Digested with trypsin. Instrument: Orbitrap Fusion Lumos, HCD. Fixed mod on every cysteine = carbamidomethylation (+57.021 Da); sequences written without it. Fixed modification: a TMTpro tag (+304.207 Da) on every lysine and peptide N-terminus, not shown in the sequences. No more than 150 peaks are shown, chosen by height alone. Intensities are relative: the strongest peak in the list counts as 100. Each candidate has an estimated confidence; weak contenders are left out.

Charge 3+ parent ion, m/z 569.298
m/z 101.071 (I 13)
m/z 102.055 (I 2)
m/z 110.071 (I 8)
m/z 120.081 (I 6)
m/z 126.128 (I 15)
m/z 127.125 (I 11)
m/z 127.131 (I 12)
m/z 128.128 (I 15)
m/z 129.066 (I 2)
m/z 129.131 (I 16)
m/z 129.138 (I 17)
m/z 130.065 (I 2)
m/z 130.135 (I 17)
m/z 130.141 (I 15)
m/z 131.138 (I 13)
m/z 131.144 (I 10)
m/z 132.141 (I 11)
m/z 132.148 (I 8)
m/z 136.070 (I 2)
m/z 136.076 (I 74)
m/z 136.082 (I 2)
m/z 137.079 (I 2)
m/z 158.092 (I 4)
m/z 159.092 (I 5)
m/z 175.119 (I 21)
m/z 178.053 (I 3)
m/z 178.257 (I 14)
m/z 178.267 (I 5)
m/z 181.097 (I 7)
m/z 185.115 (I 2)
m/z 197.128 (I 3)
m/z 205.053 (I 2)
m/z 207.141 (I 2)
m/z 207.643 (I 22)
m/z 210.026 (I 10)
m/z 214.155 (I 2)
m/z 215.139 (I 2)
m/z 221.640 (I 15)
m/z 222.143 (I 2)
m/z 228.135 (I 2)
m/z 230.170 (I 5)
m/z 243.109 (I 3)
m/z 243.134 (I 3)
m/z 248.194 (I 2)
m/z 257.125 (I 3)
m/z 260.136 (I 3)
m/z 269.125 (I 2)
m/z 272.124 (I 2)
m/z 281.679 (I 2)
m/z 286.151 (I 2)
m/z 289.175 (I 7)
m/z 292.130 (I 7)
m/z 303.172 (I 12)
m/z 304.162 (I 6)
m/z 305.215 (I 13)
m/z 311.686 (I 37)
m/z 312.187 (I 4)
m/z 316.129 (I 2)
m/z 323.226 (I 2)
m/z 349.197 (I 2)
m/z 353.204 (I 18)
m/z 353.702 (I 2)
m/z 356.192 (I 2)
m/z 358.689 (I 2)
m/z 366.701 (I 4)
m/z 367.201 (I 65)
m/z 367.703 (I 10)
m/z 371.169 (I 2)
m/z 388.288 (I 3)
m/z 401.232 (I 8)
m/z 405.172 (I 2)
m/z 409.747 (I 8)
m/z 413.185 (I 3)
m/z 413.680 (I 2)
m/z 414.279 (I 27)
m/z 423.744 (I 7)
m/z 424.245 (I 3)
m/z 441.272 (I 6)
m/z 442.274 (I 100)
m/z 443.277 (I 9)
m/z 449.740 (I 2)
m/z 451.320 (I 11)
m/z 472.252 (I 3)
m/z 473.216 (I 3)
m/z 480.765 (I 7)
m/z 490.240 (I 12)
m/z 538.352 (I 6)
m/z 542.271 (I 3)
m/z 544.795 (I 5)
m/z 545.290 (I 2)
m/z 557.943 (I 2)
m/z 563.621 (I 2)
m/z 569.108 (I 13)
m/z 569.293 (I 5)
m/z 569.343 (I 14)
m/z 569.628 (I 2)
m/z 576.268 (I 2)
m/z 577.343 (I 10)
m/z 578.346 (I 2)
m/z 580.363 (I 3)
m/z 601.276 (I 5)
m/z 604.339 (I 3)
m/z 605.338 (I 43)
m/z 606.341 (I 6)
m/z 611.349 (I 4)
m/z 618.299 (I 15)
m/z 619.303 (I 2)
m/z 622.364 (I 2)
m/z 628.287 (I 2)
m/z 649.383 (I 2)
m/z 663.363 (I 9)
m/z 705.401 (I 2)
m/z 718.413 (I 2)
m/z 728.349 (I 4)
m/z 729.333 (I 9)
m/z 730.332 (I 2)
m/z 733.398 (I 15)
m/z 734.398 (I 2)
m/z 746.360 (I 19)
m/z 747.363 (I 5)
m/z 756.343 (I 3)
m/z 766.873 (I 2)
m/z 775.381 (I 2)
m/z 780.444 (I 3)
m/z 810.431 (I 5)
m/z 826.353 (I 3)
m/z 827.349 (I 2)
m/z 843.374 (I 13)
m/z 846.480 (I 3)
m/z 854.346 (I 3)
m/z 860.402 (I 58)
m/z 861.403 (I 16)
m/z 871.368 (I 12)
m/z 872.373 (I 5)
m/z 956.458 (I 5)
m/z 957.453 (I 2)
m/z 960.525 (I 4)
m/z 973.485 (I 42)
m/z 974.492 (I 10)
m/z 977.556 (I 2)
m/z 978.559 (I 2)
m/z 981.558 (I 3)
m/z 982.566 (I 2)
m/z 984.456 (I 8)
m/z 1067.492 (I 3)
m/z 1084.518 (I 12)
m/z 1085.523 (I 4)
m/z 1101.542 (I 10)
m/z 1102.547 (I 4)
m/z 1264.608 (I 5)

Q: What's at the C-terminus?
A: R, that is, arginine.

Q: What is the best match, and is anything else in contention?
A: HYQINQQWER, very high, 99%

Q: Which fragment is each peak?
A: 442.274 b1, 136.076 immonium Y, 367.201 b3²⁺, 860.402 y6, 605.338 b2, 973.485 y7, 414.279 a1, 175.119 y1, 746.360 y5, 129.138 reporter, 130.135 reporter, 861.403 y6 isotope, 129.131 reporter, 221.640 b1²⁺, 733.398 b3, 130.141 reporter, 126.128 reporter, 128.128 reporter, 618.299 y4, 305.215 tag ion, 843.374 y6-NH3, 101.071 immonium Q, 131.138 reporter, 303.172 b2²⁺, 127.131 reporter, 1084.518 y8-NH3, 490.240 y3, 127.125 reporter, 132.141 reporter, 577.343 a2, 974.492 y7 isotope, 367.703 b3²⁺ isotope, 131.144 reporter, 1101.542 y8, 729.333 y5-NH3, 443.277 b1 isotope, 132.148 reporter, 110.071 immonium H, 423.744 b4²⁺, 480.765 b5²⁺, 292.130 internal YQ, 304.162 y2, 606.341 b2 isotope, 747.363 y5 isotope, 956.458 y7-NH3, 569.293 prec³⁺, 544.795 b6²⁺, 1264.608 y9, 159.092 immonium W, 601.276 y4-NH3, 1102.547 y8 isotope, 1085.523 y8-NH3 isotope, 728.349 y5-H2O, 960.525 b5, 158.092 y1-NH3, 473.216 y3-NH3, 846.480 b4, 542.271 y8-H2O²⁺, 424.245 b4²⁺ isotope, 257.125 internal QQ, 472.252 b5-NH3²⁺, 243.109 internal NQ, 569.628 prec³⁺ isotope, 619.303 y4 isotope, 316.129 internal WE, 222.143 b1²⁺ isotope, 563.621 prec-NH3³⁺, 734.398 b3 isotope, 137.079 immonium Y isotope, 371.169 internal NQQ, 286.151 y2-H2O, 705.401 a3, 102.055 immonium E, 730.332 y5-NH3 isotope, 358.689 b3-NH3²⁺, 356.192 internal QIN, 228.135 internal IN, 578.346 a2 isotope

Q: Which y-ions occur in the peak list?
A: y1, y2, y3, y4, y5, y6, y7, y8 and y9.

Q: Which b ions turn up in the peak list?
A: b1, b2, b3, b4, b5 and b6.